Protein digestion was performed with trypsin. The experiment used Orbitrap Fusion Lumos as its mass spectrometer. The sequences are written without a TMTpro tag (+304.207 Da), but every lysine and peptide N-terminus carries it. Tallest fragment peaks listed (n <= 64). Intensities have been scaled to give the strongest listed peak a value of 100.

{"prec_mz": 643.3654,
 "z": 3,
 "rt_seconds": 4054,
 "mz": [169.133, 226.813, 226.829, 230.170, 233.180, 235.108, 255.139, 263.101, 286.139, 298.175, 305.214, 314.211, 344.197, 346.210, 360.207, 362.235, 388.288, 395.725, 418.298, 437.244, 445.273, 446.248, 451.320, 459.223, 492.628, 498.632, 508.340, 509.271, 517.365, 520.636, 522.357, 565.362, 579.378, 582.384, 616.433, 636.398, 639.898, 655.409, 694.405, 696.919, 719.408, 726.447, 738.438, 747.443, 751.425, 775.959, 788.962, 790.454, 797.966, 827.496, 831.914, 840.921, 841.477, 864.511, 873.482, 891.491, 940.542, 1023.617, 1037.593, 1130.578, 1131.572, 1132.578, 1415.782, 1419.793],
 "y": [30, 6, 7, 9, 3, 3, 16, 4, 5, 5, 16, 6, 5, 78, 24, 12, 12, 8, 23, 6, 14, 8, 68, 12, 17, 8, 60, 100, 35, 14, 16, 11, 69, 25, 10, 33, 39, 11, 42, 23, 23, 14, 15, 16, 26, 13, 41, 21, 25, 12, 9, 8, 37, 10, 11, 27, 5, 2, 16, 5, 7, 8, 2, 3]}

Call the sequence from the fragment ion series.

The precursor at m/z 643.3654 with charge 3+ has a neutral mass of 1927.074 Da.

The y ions, taken from the C-terminus, build up from water plus a proton (19.018):
y1 451.320: +432.302 = K(+304.21)
y2 522.357: +71.037 = A
y3 579.378: +57.021 = G
y4 694.405: +115.027 = D
y5 841.477: +147.072 = F
y6 940.542: +99.065 = V
y7 1037.593: +97.051 = P
Subtract the last y ion from the whole peptide (MH+): 890.49 = a stretch of undetermined residues

b ladder (N-terminus first), start = proton (1.007):
b1 362.235: +361.228 = G with the terminal +304.21
b2 509.271: +147.036 = M(+15.99)
b4 719.408: +210.137 = tentatively L/I + P, order unknown
b6 891.491: +172.083 = tentatively A + T, order unknown

Combined: GM[+15.9949][210.137][172.083]PVFDGAK. These steps give only the mass of each gap.

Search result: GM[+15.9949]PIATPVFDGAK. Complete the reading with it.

210.137 = PI (calculated 210.137)
172.083 = AT (calculated 172.085)
Total: 1927.073 Da calculated, 1927.074 Da from the precursor.

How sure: very high
Fragment ions: y1 451.320, y2 522.357, y3 579.378, y4 694.405, y5 841.477, y6 940.542, y7 1037.593, b1 362.235, b2 509.271, b4 719.408, b6 891.491, b2-CH4SO 445.273, b4-CH4SO 655.409, b5-CH4SO 726.447, b6-CH4SO 827.496, b6-H2O 873.482, b8-CH4SO 1023.617, int(TPV) 298.175, int(PVF) 344.197, int(PVFD) 459.223, cleaved tag 305.214
Probably co-isolated: IVVDKDNTTIIDGAGK, charge 4, m/z 643.63; its peaks: y2 508.340, b2 517.365, b3 616.433, y4 636.398, y5 751.425, y6 864.511